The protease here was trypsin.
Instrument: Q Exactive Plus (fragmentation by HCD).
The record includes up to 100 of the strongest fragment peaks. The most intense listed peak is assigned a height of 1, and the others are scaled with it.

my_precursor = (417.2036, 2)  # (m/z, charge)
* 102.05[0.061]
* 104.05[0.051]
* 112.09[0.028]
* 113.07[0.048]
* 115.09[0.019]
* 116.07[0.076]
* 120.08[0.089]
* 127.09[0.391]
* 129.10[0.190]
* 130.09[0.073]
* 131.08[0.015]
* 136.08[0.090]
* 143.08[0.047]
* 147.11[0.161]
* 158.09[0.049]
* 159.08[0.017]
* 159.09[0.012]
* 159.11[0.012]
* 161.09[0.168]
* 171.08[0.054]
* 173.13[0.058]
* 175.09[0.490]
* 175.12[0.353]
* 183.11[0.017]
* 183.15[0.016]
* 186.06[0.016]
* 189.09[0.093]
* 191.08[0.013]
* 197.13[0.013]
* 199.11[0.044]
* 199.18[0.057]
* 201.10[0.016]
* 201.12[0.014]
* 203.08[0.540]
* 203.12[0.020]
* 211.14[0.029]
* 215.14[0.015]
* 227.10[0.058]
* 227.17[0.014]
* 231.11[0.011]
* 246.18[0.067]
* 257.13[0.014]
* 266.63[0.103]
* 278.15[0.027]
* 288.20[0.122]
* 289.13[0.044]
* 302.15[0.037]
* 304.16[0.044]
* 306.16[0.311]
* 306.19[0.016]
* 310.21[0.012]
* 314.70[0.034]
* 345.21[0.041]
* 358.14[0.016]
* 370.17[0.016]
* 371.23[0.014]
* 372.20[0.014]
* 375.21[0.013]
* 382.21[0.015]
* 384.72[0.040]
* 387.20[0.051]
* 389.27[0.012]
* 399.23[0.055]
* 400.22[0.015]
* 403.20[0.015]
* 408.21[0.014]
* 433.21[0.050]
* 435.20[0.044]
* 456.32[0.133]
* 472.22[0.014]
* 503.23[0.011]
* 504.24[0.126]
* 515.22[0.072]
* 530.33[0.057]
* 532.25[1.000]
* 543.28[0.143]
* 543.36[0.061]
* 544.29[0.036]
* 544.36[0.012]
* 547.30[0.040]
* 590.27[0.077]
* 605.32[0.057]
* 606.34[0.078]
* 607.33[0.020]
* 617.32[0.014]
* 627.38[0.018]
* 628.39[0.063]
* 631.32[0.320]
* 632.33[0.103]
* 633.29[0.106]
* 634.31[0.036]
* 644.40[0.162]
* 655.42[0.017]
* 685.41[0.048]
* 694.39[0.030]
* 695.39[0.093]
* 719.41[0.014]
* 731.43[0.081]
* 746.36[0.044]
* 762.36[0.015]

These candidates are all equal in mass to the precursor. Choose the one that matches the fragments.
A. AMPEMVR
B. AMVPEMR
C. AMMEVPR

The answer is B. Matched b and y ions per candidate: 4 for A, 9 for B and 4 for C.

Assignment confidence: 99%
Annotation: 532.25 -> y(4), 203.08 -> b(2), 175.09 -> a(2), 175.12 -> y(1), 631.32 -> y(5), 306.16 -> y(2), 266.63 -> y(4)++, 515.22 -> y(4)-NH3, 102.05 -> E immonium, 227.10 -> PE internal, 104.05 -> M immonium, 158.09 -> y(1)-NH3, 289.13 -> y(2)-NH3, 435.20 -> y(3), 199.11 -> PE-CO internal, 302.15 -> b(3), 112.09 -> R-NH3 immonium, 203.12 -> MV-CO internal, 358.14 -> PEM internal, 762.36 -> y(6), 197.13 -> VP internal, 231.11 -> MV internal